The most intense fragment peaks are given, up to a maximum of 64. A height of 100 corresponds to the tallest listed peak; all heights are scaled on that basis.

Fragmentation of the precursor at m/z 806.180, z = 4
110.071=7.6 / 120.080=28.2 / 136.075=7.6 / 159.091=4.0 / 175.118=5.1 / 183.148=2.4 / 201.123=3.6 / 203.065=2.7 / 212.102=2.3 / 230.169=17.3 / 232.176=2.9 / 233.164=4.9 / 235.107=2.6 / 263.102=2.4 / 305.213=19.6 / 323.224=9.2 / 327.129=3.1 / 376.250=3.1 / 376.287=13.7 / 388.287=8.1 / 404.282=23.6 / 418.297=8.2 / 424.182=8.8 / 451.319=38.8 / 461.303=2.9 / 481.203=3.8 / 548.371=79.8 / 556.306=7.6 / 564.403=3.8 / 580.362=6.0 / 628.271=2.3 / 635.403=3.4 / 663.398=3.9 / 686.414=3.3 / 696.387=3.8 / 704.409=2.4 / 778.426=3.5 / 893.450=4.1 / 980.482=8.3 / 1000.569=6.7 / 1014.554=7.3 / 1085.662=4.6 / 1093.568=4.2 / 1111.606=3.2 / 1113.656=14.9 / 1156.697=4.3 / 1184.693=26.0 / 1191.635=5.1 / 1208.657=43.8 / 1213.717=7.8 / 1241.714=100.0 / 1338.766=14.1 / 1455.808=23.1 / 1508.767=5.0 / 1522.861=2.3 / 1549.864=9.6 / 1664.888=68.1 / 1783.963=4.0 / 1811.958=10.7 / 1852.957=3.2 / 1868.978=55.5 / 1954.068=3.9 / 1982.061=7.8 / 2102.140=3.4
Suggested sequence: [+304.2071]-ERIPEALAGPPNDFGLFLSDDDPK[+304.2071]
Probability: 0.99
Close rivals: none
Modifications: a TMTpro tag on the N-terminus and a TMTpro tag on K24; Theoretical neutral mass: 3220.6901 Da; Explained intensity: 69%; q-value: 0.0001; Source protein: Talin-1 (Tln1, P26039); Order taken from the database: E1-A6, P11-N12
Peak identities: {"120.080": "imm(F)", "201.123": "int(LS)", "203.065": "int(SD)", "212.102": "int(PN)", "235.107": "int(DF-28)", "263.102": "int(DF)", "305.213": "cleaved tag", "327.129": "int(PND)", "424.182": "int(PPND)", "451.319": "y1", "548.371": "y2", "628.271": "int(PPNDFG)", "663.398": "y3", "686.414": "b3-17", "778.426": "y4", "893.450": "y5", "980.482": "y6", "1000.569": "b6", "1085.662": "a7", "1093.568": "y7", "1113.656": "b7", "1156.697": "a8", "1184.693": "b8", "1213.717": "a9", "1241.714": "b9", "1338.766": "b10", "1549.864": "b12", "1664.888": "b13", "1783.963": "a14", "1811.958": "b14", "1868.978": "b15", "1954.068": "a16", "1982.061": "b16"}

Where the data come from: The sample under study is from Mus musculus. Cell lysis in SDS/TEAB, S-trap trypsin digestion, TMTpro labelling, basic pH fractionation into 12 concatenated fractions; part analysed as total proteome, rest Fe-NTA phosphopeptide enriched; nanoLC C18 120 min gradient, Orbitrap Eclipse DDA. Experimental condition: material: chondrocytes; extract: total protein (unenriched); fraction: 12. Cleaved with trypsin.